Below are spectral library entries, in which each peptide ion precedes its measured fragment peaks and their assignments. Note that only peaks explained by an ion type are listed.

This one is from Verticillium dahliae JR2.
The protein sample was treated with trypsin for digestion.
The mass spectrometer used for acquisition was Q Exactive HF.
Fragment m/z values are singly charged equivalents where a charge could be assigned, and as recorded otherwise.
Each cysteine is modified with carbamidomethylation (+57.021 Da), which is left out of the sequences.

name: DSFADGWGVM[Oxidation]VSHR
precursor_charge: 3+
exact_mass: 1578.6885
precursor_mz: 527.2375
mzs: [110.072, 120.081, 159.092, 175.072, 175.119, 191.118, 203.067, 219.114, 244.111, 312.179, 332.125, 399.210, 416.155, 498.280, 581.319, 645.315, 737.408, 744.387, 801.405, 980.512, 987.482, 1044.509, 1095.542, 1159.530, 1230.574]
intensities: [77, 1000, 294, 273, 159, 107, 130, 77, 70, 66, 148, 217, 71, 191, 240, 278, 332, 68, 528, 76, 116, 148, 66, 117, 148]
assignment: ["imm. H", "imm. F", "imm. W", "a2", "y1", "FA-CO internal", "b2", "FA internal", "GW internal", "y2", "b3-H2O", "y3", "DGWG internal", "y4", "y5-CH4SO", "y5", "y7-CH4SO", "y6", "y7", "y9-CH4SO", "y8", "y9", "y10-CH4SO", "y10", "y11"]
ID confidence: 99%

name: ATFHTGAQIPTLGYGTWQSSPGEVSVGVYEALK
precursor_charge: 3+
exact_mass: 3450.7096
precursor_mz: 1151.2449
mzs: [284.122, 315.142, 383.192, 460.280, 558.265, 623.341, 686.324, 722.405, 779.429, 796.376, 814.385, 878.495, 899.474, 909.451, 927.468, 965.528, 1064.603, 1125.555, 1220.626, 1238.638, 1250.652, 1295.691, 1329.713, 1347.714, 1434.741, 1458.713, 1521.778, 1598.774, 1616.786, 1632.813]
intensities: [82, 33, 72, 56, 39, 201, 75, 28, 347, 31, 297, 70, 85, 64, 858, 360, 157, 33, 35, 167, 69, 51, 31, 1000, 244, 131, 409, 49, 32, 65]
assignment: ["PGE internal", "WQ internal", "PGEV internal", "y4", "b5", "y5", "b7", "y6", "y7", "b8-H2O", "b8", "y8", "a9", "b9-H2O", "b9", "y9", "y10", "b11", "b12-H2O", "b12", "y12", "b13", "y13-H2O", "y13", "y14", "b14", "y15", "b16-H2O", "b16", "y16-NH3"]
ID confidence: 99%

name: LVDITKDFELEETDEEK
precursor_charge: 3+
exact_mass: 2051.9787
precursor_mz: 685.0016
mzs: [147.113, 185.165, 213.160, 258.143, 276.155, 311.135, 328.185, 520.230, 621.277, 750.314, 879.359, 992.443, 1061.540, 1268.550, 1383.578, 1511.666, 1612.715, 1840.829]
intensities: [174, 1000, 267, 194, 152, 434, 209, 161, 321, 335, 346, 276, 128, 163, 376, 192, 274, 370]
assignment: ["y1", "a2", "b2", "y2-H2O", "y2", "y5(2+)", "b3", "y4", "y5", "y6", "y7", "y8", "b9", "y10", "y11", "y12", "y13", "y15"]
ID confidence: 99%

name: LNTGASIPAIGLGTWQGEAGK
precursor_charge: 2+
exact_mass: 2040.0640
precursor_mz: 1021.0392
mzs: [216.098, 228.134, 329.182, 344.156, 440.213, 461.237, 526.260, 527.247, 544.273, 572.268, 589.296, 639.346, 640.333, 775.375, 876.420, 933.443, 1046.528, 1103.548, 1216.632, 1287.668, 1366.707, 1384.722, 1497.806, 1584.841]
intensities: [42, 34, 35, 47, 27, 55, 86, 58, 28, 26, 33, 77, 102, 58, 27, 104, 29, 221, 68, 27, 67, 1000, 44, 30]
assignment: ["NT internal", "b2", "b3", "NTGA internal", "b5-NH3", "y5", "b6-H2O", "b6-NH3", "b6", "y6-NH3", "y6", "b7-H2O", "b7-NH3", "y7", "y8", "y9", "y10", "y11", "y12", "y13", "y14-H2O", "y14", "y15", "y16"]
ID confidence: 99%